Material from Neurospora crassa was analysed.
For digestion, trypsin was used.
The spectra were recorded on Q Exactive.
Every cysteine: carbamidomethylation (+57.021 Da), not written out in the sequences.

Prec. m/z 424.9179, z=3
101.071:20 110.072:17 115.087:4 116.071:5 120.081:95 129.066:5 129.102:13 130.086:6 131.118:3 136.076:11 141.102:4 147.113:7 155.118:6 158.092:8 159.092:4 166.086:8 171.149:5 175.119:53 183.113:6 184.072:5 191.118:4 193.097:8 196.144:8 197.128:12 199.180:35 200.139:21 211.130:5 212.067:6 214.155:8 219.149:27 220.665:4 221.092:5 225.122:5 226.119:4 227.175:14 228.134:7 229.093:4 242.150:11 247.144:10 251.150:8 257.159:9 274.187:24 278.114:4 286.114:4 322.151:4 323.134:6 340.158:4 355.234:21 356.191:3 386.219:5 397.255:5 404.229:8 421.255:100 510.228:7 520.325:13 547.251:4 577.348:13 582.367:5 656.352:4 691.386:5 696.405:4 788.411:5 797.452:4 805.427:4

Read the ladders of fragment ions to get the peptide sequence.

With a charge of 3+, the precursor at m/z 424.9179 amounts to 1271.732 Da as a neutral molecule.

y series, read from the C-terminus, starting from water plus a proton (19.018):
y1 175.119: +156.101 = R
y2 274.187: +99.068 = V
y3 421.255: +147.068 = F
y4 520.325: +99.070 = V
y5 577.348: +57.023 = G
y6 691.386: +114.038 = N
y7 805.427: +114.041 = N
Gap between the last y ion and the whole peptide (MH+): 467.31 = a gap (residues unknown)

For the b series, read from the N-terminus and start from a proton (1.007):
b2 227.175: +226.168 = a gap consistent with L/I + L/I
b3 355.234: +128.059 = Q
b5 582.367: +227.133 = tentatively A + R, or L/I + N, or Q + V, order unknown
b6 696.405: +114.038 = N

The complement of y 805.427 lies 113.09 from b 355.234: L/I

That gives [gap 226.168]QLNNGVFVR; these steps do not settle the rest. L = Leu or Ile.

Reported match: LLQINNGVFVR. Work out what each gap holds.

226.168 Da is LL, whose residues add up to 226.168.
The whole peptide comes to 1271.735 Da, against 1271.732 measured.

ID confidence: 99%
Fragment annotation: 101.071 is imm. Q | 120.081 is imm. F | 158.092 is y_1-NH3 | 175.119 is y_1 | 199.180 is a_2 | 200.139 is int IN-CO | 211.130 is y_3++ | 214.155 is int LQ-CO | 219.149 is int VF-CO | 227.175 is b_2 | 228.134 is int IN | 229.093 is int NN | 242.150 is int LQ | 247.144 is int VF | 257.159 is y_2-NH3 | 274.187 is y_2 | 286.114 is int NNG | 355.234 is b_3 | 356.191 is int QIN | 404.229 is y_3-NH3 | 421.255 is y_3 | 520.325 is y_4 | 577.348 is y_5 | 582.367 is b_5 | 691.386 is y_6 | 696.405 is b_6 | 788.411 is y_7-NH3 | 805.427 is y_7